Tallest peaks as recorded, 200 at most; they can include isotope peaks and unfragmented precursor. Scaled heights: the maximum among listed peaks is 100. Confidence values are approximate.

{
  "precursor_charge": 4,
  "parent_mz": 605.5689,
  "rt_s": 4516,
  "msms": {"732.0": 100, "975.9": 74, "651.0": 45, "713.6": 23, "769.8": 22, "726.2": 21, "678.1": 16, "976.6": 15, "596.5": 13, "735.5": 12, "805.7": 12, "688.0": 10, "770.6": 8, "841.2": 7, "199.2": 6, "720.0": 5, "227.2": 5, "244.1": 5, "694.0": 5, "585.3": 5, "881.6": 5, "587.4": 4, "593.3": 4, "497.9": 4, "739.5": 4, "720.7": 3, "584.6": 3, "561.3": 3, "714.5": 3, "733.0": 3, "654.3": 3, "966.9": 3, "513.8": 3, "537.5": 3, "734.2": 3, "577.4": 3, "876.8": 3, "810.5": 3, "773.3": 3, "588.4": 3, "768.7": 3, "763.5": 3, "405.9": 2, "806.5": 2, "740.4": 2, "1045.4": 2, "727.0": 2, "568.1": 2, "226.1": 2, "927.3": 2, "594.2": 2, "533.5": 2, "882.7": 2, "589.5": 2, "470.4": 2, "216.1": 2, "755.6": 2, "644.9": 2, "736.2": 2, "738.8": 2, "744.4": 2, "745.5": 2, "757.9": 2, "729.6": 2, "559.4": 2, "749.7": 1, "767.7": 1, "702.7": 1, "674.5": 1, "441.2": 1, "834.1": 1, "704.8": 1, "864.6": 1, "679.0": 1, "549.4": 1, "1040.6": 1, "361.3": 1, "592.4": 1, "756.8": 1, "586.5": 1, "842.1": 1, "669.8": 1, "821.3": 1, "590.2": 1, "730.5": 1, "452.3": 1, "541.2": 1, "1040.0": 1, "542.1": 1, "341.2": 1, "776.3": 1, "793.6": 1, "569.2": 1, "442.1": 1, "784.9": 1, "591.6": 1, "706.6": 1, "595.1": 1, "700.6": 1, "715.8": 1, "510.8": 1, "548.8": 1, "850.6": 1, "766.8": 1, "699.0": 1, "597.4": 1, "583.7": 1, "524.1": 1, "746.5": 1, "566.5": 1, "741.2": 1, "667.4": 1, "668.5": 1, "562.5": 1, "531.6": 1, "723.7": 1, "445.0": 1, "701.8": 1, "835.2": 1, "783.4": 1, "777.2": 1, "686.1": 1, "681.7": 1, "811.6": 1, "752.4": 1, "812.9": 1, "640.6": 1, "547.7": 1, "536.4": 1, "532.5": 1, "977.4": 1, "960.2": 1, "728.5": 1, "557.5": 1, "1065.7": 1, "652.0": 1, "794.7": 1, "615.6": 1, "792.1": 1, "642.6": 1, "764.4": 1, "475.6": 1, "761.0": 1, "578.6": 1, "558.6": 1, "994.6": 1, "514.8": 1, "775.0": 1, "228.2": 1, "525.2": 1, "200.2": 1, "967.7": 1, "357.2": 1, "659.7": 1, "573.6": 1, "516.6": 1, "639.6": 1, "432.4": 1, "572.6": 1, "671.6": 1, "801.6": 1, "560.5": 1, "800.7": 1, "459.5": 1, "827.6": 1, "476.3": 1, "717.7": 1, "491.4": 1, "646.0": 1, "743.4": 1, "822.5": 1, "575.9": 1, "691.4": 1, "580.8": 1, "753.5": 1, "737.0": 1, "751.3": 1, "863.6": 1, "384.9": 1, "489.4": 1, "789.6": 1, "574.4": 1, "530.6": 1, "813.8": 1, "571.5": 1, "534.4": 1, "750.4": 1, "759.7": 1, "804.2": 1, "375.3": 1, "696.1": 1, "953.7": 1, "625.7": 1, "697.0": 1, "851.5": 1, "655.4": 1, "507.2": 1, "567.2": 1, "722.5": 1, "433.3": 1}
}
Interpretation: IINEPTAAALAYGMDKLDQEKK (confidence 99%)
Chemical formula: C106H175N27O35S | Calculated monoisotopic mass: 2418.2465 Da | Precursor error: +0.0 ppm | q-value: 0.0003 | From protein: Chaperone protein DnaK (dnaK, Q182E8) | Position in protein: 144-165 | Protein's organism: Clostridioides difficile | Precursor neutral mass: 2418.246 Da | Residues whose order the peaks leave open: N3-E4, T6-A7, G13-K22
Annotated peaks:
596.5: y10^2+
678.1: y11^2+
713.6: y12^2+
805.7: y14^2+
841.2: y15^2+
927.3: y17^2+
975.9: y18^2+
651.0: y18^3+
732.0: y20^3+
227.2: b2
739.5: b7
810.5: b8
881.6: b9
688.0: y19-H2O^3+
976.6: b10-H2O
199.2: a2
726.2: y20-H2O^3+ or y20-NH3^3+
769.8: y21^3+ or y13^2+
811.6: b8 iso1
882.7: b9 iso1

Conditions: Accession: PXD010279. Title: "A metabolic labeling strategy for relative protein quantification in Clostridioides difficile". The specimen is from Clostridioides difficile 630. Cytosolic protein from sonicated cells, 14N sample mixed 1:1 with 15N heavy standard, SDS-PAGE with 10 gel slices, in-gel trypsin digestion, iRT peptides; nanoLC C18 80 min gradient, LTQ Orbitrap Velos Pro, top-20 DDA. Sample conditions: strain: 630Δerm; material: cells; extract: cytosolic protein fraction; medium: brain heart infusion (BHI) complex medium; time: late exponential phase; internal standard: 15N-labelled cells grown on 15N-CDCM. Digestion: trypsin. MS instrument: LTQ Orbitrap Velos | fragmentation: CID. Fragment tolerance: 0.5 m/z.